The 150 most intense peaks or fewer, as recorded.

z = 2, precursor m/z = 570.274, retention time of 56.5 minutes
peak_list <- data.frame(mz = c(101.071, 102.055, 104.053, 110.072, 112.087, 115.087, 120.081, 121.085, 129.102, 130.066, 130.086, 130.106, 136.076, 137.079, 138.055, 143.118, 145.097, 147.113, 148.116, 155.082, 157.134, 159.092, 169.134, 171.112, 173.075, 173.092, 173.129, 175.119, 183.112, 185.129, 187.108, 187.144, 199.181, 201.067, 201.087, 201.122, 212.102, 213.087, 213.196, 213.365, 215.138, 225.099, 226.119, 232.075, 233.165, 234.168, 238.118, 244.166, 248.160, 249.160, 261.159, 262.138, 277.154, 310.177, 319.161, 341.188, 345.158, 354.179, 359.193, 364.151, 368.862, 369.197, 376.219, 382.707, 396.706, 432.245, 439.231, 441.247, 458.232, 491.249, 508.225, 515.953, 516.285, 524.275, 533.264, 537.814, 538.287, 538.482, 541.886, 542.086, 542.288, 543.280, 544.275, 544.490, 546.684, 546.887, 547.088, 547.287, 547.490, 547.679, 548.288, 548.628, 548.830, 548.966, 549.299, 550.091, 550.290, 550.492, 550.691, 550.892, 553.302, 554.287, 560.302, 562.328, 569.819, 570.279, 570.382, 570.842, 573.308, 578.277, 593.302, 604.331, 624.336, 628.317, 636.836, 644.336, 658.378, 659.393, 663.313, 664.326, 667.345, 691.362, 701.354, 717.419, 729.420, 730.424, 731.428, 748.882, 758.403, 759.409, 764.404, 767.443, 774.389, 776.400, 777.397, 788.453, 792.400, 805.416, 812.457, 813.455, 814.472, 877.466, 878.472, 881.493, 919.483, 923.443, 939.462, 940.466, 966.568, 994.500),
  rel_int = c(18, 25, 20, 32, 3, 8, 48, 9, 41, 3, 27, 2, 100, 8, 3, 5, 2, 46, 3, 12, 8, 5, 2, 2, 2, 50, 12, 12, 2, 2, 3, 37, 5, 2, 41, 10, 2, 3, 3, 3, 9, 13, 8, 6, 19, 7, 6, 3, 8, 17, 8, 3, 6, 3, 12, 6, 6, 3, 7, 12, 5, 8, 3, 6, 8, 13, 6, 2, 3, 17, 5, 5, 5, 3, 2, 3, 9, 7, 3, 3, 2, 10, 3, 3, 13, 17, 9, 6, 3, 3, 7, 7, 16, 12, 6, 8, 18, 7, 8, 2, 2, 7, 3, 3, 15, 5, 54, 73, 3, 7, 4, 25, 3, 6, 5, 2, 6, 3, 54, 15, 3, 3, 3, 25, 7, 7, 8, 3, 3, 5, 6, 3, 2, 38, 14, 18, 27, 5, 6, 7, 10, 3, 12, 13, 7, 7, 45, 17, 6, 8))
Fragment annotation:
y1 +K: 147.113
y2 +D: 262.138
y3 +G: 319.161
y4 +I: 432.245
y5 +Q: 560.302
y6 +C: 663.313
y7 +L: 776.400
y8 +Y: 939.462
b2 +AE: 201.087
b3 +Y: 364.151
y1-H2O: 129.102
y1-NH3: 130.086
y5-H2O: 542.288
y5-NH3: 543.280
a2: 173.092
LCQ internal: 345.158
YLCQ internal: 508.225
Imm-Q: 101.071
Imm-E: 102.055
Imm-Y: 136.076
y1-H2O isotope: 130.106
Imm-Y isotope: 137.079
y1 isotope: 148.116
y7 isotope: 777.397
y8 isotope: 940.466
Proposed peptide: AEYLCQIGDK
Match confidence: confident, 99%
Mods: none | Elemental formula: C49H78N12O17S | Bond coverage: 8 of 9 | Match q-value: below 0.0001 | Protein match: 26S proteasome non-ATPase regulatory subunit 6 (Psmd6, Q99JI4) | Measured neutral mass: 1138.533 Da | Stretches of unproven order: A1-E2

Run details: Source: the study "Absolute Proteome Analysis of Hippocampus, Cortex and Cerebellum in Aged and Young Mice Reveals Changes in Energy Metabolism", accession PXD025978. Organism(s): Mus musculus. Recorded for this sample: strain: C57BL/10J; extract: SDS lysate, MED FASP LysC and trypsin digest. The digest was prepared with trypsin. Acquisition details: instrument Q Exactive HF, fragmentation HCD.